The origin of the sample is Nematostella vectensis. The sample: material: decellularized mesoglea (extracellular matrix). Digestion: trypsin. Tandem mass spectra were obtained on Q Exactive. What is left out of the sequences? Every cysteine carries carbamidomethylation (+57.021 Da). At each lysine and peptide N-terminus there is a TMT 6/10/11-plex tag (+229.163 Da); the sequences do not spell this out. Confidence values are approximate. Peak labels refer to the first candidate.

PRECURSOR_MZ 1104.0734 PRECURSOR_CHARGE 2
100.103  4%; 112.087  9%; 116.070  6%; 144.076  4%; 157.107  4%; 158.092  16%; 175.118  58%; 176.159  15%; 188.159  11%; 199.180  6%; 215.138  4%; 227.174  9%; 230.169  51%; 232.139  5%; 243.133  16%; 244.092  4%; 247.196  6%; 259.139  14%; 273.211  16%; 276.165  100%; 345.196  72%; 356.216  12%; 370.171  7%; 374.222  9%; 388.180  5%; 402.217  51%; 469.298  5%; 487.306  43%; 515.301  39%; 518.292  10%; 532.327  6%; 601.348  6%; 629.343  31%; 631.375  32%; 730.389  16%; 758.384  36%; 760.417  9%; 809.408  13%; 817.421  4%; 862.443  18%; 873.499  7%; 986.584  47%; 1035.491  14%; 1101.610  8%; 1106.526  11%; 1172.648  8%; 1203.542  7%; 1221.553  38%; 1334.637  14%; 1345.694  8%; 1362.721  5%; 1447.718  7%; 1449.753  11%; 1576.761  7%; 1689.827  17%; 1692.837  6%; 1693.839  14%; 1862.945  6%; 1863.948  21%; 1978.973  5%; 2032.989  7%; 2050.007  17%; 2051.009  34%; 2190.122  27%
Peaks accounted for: y1 +R at 175.118 | y2 +T at 276.165 | y4 +IE at 518.292 | y5 +L at 631.375 | y6 +E at 760.417 | y7 +L at 873.499 | y8 +L at 986.584 | y9 +D at 1101.610 | y10 +A at 1172.648 | y11 +W(+3.99) at 1362.721 | y12 +S at 1449.753 | y14 +NE at 1692.837 | y16 +GI at 1862.945 | b1 +D at 345.196 | b2 +G at 402.217 | b3 +I at 515.301 | b4 +N at 629.343 | b5 +E at 758.384 | b7 +SW(+3.99) at 1035.491 | b8 +A at 1106.526 | b9 +D at 1221.553 | b10 +L at 1334.637 | b11 +L at 1447.718 | b12 +E at 1576.761 | y1-H2O at 157.107 | y1-NH3 at 158.092 | y2-NH3 at 259.139 | y3-NH3 at 388.180 | y11-NH3 at 1345.694 | b9-H2O at 1203.542 | a2 at 374.222 | a3 at 487.306 | a4 at 601.348 | a5 at 730.389 | internal-LL-CO at 199.180 | internal-LE-CO at 215.138 | internal-LL at 227.174 | internal-LE at 243.133 | internal-NE at 244.092 | internal-LLE at 356.216 | internal-LLEL at 469.298 | Imm-R-NH3 at 112.087 | cleaved tag at 230.169
Top hit: DGINESW(+3.99)ADLLELIETR (confidence 0.90)
Calculated mass: 2206.1320 Da
Precursor error: +0.1 ppm
Matched intensity: 77%
Backbone bonds with an ion: 15 of 16
Protein: Spectrin beta chain (NEMVEDRAFT_v1g165235, A7S1C0)
Measured neutral mass: 2206.132 Da